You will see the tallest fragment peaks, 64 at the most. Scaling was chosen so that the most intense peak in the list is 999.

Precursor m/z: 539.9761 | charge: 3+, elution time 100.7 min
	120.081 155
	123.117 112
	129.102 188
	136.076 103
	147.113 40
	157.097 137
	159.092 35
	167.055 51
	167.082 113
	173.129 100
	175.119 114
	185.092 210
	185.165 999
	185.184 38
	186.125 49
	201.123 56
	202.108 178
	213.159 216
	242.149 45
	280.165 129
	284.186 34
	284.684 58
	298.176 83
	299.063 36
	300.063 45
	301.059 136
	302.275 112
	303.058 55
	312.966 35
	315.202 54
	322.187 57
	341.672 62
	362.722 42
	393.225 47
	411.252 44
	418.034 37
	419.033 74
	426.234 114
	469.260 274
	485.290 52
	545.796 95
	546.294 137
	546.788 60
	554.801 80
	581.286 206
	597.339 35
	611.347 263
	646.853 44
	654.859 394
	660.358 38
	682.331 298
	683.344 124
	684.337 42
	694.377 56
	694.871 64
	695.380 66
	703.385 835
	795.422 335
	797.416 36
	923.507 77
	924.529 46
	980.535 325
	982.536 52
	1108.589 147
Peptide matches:
1) VIPSLQGKLTGMAFR (0.99)
Elemental formula: C73H124N20O19S | Calculated monoisotopic mass: 1616.9072 Da | Matched intensity: 75% | Backbone bonds with an ion: 12 of 14 | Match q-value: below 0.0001 | Organism: Ectocarpus siliculosus
Peak assignments:
imm. F	120.081
internal-PS-CO	157.097
internal-PS-H2O	167.082
internal-SL-CO	173.129
y(1)	175.119
internal-PS	185.092
a(2)	185.165
internal-GK	186.125
internal-SL	201.123
b(2)	213.159
internal-LQ	242.149
internal-IPS-H2O	280.165
internal-IPS	298.176
y(2)	322.187
y(6)(2+)	341.672
y(3)	393.225
internal-PSLQ	426.234
y(13)(3+)	469.260
y(10)-H2O(2+)	545.796
y(10)-NH3(2+)	546.294
y(10)(2+)	554.801
y(5)	581.286
y(11)(2+)	611.347
y(12)(2+)	654.859
y(6)	682.331
y(13)-H2O(2+)	694.377
y(13)-NH3(2+)	694.871
y(13)(2+)	703.385
y(7)	795.422
y(8)	923.507
y(9)	980.535
y(10)	1108.589

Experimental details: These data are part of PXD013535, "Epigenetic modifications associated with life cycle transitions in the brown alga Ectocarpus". Species: Ectocarpus siliculosus. The protein sample was treated with trypsin for digestion. Tandem mass spectra were obtained on Q Exactive HF-X by means of HCD fragmentation.